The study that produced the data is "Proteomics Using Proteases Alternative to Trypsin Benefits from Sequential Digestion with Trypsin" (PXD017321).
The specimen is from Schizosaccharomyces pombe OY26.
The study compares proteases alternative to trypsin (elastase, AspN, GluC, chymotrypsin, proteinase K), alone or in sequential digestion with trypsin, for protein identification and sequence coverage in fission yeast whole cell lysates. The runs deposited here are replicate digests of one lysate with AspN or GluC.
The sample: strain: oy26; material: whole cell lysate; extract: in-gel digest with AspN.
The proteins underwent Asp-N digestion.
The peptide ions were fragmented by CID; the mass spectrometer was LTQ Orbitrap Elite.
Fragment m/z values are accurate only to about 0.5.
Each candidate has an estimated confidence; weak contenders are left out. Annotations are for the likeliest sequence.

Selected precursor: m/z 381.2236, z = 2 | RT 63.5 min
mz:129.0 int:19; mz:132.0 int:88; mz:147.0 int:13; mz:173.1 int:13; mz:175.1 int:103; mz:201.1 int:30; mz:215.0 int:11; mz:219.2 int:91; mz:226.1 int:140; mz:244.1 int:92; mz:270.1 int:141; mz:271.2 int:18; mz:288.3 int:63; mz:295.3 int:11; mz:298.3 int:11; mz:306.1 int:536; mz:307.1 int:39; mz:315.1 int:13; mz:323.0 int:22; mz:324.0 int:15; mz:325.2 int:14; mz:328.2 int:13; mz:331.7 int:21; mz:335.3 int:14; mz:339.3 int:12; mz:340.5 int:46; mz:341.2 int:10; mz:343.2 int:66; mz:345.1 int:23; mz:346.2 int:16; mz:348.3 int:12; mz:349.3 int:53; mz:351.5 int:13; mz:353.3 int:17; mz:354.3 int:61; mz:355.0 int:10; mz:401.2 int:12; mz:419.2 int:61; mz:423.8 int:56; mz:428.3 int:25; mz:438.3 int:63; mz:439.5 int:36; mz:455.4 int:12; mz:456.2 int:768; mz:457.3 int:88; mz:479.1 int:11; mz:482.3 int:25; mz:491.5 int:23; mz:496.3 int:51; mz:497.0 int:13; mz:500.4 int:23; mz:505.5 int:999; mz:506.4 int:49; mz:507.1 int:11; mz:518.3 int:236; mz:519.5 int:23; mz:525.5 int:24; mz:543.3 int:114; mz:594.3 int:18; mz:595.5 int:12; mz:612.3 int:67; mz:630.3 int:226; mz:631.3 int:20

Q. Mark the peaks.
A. 132.0 y_1 | 201.1 y_2-H2O | 219.2 y_2 | 226.1 b_2-H2O | 244.1 b_2 | 306.1 y_3 | 343.2 b_3 | 419.2 y_4 | 438.3 b_4-H2O | 456.2 b_4 | 457.3 b_4 13C | 518.3 y_5 | 519.5 y_5 13C | 543.3 b_5 | 612.3 b_6-H2O | 630.3 b_6 | 631.3 b_6 13C

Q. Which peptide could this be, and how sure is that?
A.
* DKVLSSL, 90%

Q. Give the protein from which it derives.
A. Peroxisomal membrane associated protein 20 (pmp20, O14313), residues 150 to 156.

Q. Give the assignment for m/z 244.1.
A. It is b_2 at m/z 244.1: the first 2 residues (DK), charge 1+.

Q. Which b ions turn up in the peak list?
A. b2, b3, b4, b5 and b6.